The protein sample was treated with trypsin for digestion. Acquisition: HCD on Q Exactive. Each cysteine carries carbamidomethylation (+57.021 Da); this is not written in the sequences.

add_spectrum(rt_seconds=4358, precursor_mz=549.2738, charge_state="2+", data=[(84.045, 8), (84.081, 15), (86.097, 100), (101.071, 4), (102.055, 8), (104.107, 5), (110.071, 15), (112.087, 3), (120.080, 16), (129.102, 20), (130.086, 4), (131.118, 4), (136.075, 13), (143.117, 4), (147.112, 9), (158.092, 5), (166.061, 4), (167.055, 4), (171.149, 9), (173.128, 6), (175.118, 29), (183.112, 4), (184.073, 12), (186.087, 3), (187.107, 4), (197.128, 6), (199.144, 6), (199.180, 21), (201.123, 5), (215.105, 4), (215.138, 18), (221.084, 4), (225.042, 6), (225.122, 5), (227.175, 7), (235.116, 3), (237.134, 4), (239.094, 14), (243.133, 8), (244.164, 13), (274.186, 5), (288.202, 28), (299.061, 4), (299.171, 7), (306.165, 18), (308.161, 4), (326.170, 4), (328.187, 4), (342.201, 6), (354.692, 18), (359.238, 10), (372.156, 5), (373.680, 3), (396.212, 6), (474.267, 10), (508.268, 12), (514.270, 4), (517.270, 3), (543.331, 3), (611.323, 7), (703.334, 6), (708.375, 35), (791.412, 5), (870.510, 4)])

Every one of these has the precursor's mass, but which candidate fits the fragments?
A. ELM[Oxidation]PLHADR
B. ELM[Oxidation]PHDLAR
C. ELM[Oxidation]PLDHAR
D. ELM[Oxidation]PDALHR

ELM[Oxidation]PHDLAR, labeled B. Matched b and y ions: 6 for A, 8 for B, 6 for C and 6 for D.

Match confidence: secure
Peak assignments:
mz,ion
175.118,y1 +R
359.238,y3 +LA
474.267,y4 +D
611.323,y5 +H
306.165,y5++
708.375,y6 +P
354.692,y6++
243.133,b2 +EL
158.092,y1-NH3
791.412,y7-CH4SO
225.122,b2-H2O
326.170,b3-CH4SO
372.156,b3-H2O
102.055,a1
215.138,a2
517.270,prec-CH4SO++
235.116,internal PH
84.045,E-H2O immonium
86.097,L/I immonium
110.071,H immonium
112.087,R-NH3 immonium